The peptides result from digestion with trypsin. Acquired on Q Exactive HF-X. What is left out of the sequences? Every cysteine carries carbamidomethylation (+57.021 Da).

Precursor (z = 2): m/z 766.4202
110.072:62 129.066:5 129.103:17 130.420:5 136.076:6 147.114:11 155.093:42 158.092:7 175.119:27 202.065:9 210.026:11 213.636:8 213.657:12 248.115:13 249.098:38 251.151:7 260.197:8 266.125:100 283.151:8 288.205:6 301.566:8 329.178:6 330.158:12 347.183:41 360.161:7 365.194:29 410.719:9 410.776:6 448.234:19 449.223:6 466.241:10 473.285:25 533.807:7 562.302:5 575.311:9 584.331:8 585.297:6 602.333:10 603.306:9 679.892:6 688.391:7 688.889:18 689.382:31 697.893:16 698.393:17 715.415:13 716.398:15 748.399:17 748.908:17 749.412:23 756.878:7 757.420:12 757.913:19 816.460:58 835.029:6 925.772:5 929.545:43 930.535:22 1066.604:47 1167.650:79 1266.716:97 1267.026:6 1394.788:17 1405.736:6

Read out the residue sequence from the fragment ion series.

The precursor has m/z 766.4202 and charge 2+, which gives a neutral mass of 1530.826 Da.

We read the y series from the C-terminus, starting from water plus a proton (19.018):
y1 175.119: +156.101 = R
y2 288.205: +113.086 = L/I
y4 473.285: +185.080 = possibly A + N, or G + Q (order not shown)
y5 602.333: +129.048 = E
y6 715.415: +113.082 = L/I
y7 816.460: +101.045 = T
y8 929.545: +113.085 = L/I
y9 1066.604: +137.059 = H
y10 1167.650: +101.046 = T
y11 1266.716: +99.066 = V
y12 1394.788: +128.072 = Q
Step from the last y ion to MH+: 137.05 = H

b series read N-terminus first; origin at a proton (1.007):
b2 266.125: +265.118 = possibly H + Q (order not shown)
b3 365.194: +99.069 = V
b4 466.241: +101.047 = T
b5 603.306: +137.065 = H
b6 716.398: +113.092 = L/I

Reading, N- to C-terminus: HQVTHLTLE{185.080}LR (unresolved stretches are given as masses). L = Leu or Ile.

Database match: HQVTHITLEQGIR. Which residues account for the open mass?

185.080: QG, 185.080 by calculation
Peptide mass: 1530.827 Da (calculated).

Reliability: almost certain, 99%
Marked peaks:
175.119 → y1
288.205 → y2
473.285 → y4
602.333 → y5
715.415 → y6
816.460 → y7
929.545 → y8
1066.604 → y9
533.807 → y9^2
1167.650 → y10
584.331 → y10^2
1266.716 → y11
1394.788 → y12
697.893 → y12^2
266.125 → b2
365.194 → b3
466.241 → b4
603.306 → b5
716.398 → b6
158.092 → y1-17
698.393 → y6-17
688.889 → y12-18^2
689.382 → y12-17^2
248.115 → b2-18
249.098 → b2-17
347.183 → b3-18
448.234 → b4-18
449.223 → b4-17
585.297 → b5-18
575.311 → a5
688.391 → a6
757.420 → precursor-18^2
757.913 → precursor-17^2
251.151 → internal HI
110.072 → H immonium